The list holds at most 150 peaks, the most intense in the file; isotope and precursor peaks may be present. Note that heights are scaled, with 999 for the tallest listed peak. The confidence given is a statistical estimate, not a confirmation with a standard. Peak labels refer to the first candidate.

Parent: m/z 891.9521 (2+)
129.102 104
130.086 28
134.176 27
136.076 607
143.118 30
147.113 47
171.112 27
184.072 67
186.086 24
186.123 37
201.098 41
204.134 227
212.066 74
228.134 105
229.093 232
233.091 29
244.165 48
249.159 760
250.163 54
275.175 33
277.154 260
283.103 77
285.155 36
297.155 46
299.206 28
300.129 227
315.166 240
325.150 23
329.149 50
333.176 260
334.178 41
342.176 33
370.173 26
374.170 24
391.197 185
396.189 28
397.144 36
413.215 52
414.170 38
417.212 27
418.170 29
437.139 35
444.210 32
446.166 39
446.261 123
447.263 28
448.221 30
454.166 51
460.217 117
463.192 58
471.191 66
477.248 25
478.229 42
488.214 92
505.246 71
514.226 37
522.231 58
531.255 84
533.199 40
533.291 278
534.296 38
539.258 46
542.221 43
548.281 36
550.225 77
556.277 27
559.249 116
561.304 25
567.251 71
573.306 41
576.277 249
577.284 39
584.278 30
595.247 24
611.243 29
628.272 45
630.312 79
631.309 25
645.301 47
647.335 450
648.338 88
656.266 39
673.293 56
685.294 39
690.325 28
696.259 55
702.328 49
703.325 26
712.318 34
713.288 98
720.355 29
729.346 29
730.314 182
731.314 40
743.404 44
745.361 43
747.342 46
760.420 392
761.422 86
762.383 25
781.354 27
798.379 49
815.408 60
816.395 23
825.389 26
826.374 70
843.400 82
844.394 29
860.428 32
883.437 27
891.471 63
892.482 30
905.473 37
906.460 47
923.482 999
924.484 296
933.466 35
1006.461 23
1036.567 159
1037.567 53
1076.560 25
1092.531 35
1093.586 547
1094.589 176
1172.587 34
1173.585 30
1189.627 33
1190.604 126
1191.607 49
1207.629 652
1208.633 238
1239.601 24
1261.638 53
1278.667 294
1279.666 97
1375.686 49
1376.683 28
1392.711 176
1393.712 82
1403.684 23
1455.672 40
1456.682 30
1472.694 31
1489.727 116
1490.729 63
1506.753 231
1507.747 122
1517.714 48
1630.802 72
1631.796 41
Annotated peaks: 147.113 (y1) | 204.134 (y2) | 333.176 (y3) | 446.261 (y4) | 533.291 (y5) | 647.335 (y6) | 760.420 (y7) | 923.482 (y8) | 1036.567 (y9) | 1093.586 (y10) | 1207.629 (y11) | 1278.667 (y12) | 1392.711 (y13) | 1506.753 (y14) | 277.154 (b2) | 391.197 (b3) | 576.277 (b5) | 690.325 (b6) | 747.342 (b7) | 860.428 (b8) | 129.102 (y1-H2O) | 130.086 (y1-NH3) | 186.123 (y2-H2O) | 315.166 (y3-H2O) | 630.312 (y6-NH3) | 905.473 (y8-H2O) | 906.460 (y8-NH3) | 1076.560 (y10-NH3) | 1189.627 (y11-H2O) | 1190.604 (y11-NH3) | 1261.638 (y12-NH3) | 1375.686 (y13-NH3) | 1489.727 (y14-NH3) | 745.361 (y14-NH3 2+) | 374.170 (b3-NH3) | 488.214 (b4-NH3) | 559.249 (b5-NH3) | 673.293 (b6-NH3) | 730.314 (b7-NH3) | 843.400 (b8-NH3) | 1006.461 (b9-NH3) | 249.159 (a2) | 548.281 (a5) | 883.437 (prec-NH3 2+) | 186.086 (NA internal) | 201.098 (NN-CO internal) | 229.093 (NN internal) | 285.155 (NGI internal) | 300.129 (NNA internal) | 334.178 (GIY internal) | 342.176 (INN internal) | 413.215 (INNA internal) | 414.170 (NNAN internal) | 444.210 (NSIE internal) | 447.263 (GIYL internal) | 448.221 (NGIY internal) | 478.229 (YLNS internal) | 136.076 (imm(Y)) | 250.163 (a2 isotope) | 534.296 (y5 isotope) | 577.284 (b5 isotope) | 648.338 (y6 isotope) | 731.314 (b7-NH3 isotope) | 761.422 (y7 isotope) | 924.484 (y8 isotope) | 1037.567 (y9 isotope) | 1094.589 (y10 isotope) | 1191.607 (y11-NH3 isotope) | 1208.633 (y11 isotope) | 1279.666 (y12 isotope) | 1376.683 (y13-NH3 isotope) | 1393.712 (y13 isotope) | 1490.729 (y14-NH3 isotope) | 1507.747 (y14 isotope)
Best candidate: YINNANGIYLNSIEGK
Match probability: 99%
Modifications: none | Chemical formula: C79H123N21O26 | Theoretical neutral mass: 1781.8948 Da | Bond coverage: 14 of 15 | Protein's organism: Segatella baroniae | Measured neutral mass: 1781.890 Da | Stretches of unproven order: Y1-I2
Apparently also in the isolation window: AVGVTDFDGNYSVNVPK (2+), giving 171.112 (b2) | 228.134 (b3) | 244.165 (y2) | 1092.531 (y10) | 1239.601 (y11) | 1455.672 (y13)

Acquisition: The biological material was derived from Segatella baroniae B14. The sample: strain: B14; material: cells; medium: M2-B. The protein sample was treated with trypsin for digestion. Spectra were acquired by HCD fragmentation; the instrument was Q Exactive HF.